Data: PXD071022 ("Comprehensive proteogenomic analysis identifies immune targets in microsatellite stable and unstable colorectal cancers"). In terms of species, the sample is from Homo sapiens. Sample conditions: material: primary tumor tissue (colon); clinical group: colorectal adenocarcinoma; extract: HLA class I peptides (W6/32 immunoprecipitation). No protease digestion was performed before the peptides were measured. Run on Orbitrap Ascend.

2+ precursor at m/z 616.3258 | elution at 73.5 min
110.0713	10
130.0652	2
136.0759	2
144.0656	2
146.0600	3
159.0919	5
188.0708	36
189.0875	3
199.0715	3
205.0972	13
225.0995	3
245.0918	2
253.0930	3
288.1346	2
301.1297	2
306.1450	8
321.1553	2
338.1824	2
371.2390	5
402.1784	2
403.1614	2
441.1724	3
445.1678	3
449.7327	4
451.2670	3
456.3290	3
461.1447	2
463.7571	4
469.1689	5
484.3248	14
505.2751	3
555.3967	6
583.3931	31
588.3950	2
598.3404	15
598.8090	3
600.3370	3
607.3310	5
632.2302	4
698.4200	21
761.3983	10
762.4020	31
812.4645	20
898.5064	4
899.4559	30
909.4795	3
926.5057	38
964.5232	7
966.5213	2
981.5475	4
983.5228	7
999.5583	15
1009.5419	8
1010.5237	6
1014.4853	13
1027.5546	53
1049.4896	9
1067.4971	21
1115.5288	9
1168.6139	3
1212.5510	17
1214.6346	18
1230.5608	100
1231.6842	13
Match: RTILVDNNTW (prob. 99%)
Precursor mass error: +1.1 ppm
Protein match: Dolichyl-diphosphooligosaccharide--protein glycosyltransferase subunit STT3A (STT3A, P46977)
Protein positions: 538-547
Observed mass: 1230.637 Da
Residues the ladder does not order: R1-I3
Identified fragments:
- W immonium, 159.0919
- y1, 205.0972
- y2-H2O, 288.1346
- y2, 306.1450
- b3, 371.2390
- y3-H2O, 402.1784
- y3-NH3, 403.1614
- int DNNT, 445.1678
- a4, 456.3290
- b8²⁺, 463.7571
- b4, 484.3248
- b9-H2O²⁺, 505.2751
- a5, 555.3967
- b5, 583.3931
- y5-NH3, 632.2302
- b6, 698.4200
- b7, 812.4645
- a8, 898.5064
- b8-NH3, 909.4795
- b8, 926.5057
- a9, 999.5583
- b9-H2O, 1009.5419
- b9-NH3, 1010.5237
- b9, 1027.5546